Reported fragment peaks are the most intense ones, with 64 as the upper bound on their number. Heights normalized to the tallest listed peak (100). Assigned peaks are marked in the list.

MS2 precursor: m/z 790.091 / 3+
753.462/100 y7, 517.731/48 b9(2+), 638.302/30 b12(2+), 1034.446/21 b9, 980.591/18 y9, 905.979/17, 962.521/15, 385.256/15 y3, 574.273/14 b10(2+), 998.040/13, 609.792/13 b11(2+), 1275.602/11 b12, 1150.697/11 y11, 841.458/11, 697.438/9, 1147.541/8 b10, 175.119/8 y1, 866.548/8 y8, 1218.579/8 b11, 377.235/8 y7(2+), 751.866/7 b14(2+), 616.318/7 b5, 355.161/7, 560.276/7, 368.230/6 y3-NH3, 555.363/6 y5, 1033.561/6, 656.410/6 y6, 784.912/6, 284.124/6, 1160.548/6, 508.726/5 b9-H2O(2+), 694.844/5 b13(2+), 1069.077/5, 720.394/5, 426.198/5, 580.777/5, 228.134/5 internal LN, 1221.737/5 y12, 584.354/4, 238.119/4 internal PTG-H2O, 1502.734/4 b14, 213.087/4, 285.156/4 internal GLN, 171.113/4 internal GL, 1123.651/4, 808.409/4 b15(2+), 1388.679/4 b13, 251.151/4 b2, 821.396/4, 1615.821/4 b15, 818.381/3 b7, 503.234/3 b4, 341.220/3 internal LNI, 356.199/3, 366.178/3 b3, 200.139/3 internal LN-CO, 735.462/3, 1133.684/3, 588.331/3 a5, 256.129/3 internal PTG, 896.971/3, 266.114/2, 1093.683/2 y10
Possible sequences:
* HLDHISDTDIAGLNIPTGIPLR, 99%
Modifications: none; Molecular formula: C104H170N30O33; Share of listed intensity explained: 74%; Bond coverage: 16 of 21; From protein: 2,3-bisphosphoglycerate-dependent phosphoglycerate mutase (gpmA, Q0RS35); Position in protein: 190-211; Species: Frankia alni; Observed mass: 2367.251 Da; Residues whose order the peaks leave open: H1-L2, S6-D7, T8-D9, G18-I19, P20-L21

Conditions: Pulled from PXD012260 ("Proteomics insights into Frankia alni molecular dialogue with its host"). The specimen is from Frankia alni ACN14a. Sample details: strain: ACN14a. Protease used: trypsin. The data come from Q Exactive.